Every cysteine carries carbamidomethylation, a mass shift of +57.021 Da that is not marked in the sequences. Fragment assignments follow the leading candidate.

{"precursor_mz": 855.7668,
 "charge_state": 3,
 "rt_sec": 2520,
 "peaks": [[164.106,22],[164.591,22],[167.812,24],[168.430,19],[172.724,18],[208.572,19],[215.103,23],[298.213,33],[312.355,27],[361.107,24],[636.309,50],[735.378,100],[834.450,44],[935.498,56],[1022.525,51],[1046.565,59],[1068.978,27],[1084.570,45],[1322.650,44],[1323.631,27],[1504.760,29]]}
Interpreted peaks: {"y5": 636.309, "y6 +V": 735.378, "y7 +V": 834.450, "y8 +T": 935.498, "y9 +S": 1022.525, "y12 +DAN": 1322.650, "b3 +ALL": 298.213, "int. VD": 215.103}
Sequence: ALLLTGEEM[+15.9949]GLVDANSTVVQDAFR
How sure: high, 90%
Other candidates: none in contention
Elemental formula: C110H181N29O39S; Precursor mass error: -0.3 ppm; Explained intensity: 52%; Bond coverage: 7 of 23; From protein: Putative formate dehydrogenase (FEAC_13830, A0A0D8FUU6); Measured neutral mass: 2564.279 Da; Order not shown by the fragments: A1-L3, L4-V12, D13-N15, Q20-R24

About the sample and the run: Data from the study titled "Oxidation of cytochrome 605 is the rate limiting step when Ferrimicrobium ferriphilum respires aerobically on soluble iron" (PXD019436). Organism: Ferrimicrobium acidiphilum DSM 19497. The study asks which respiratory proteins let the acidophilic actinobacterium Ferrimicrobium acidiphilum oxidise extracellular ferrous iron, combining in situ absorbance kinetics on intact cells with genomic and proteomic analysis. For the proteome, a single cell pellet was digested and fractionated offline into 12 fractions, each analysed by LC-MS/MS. Recorded for this sample: strain: DSM 19497; material: cells. Cleavage enzyme: trypsin. Spectra were acquired by HCD fragmentation; the instrument was Orbitrap Fusion.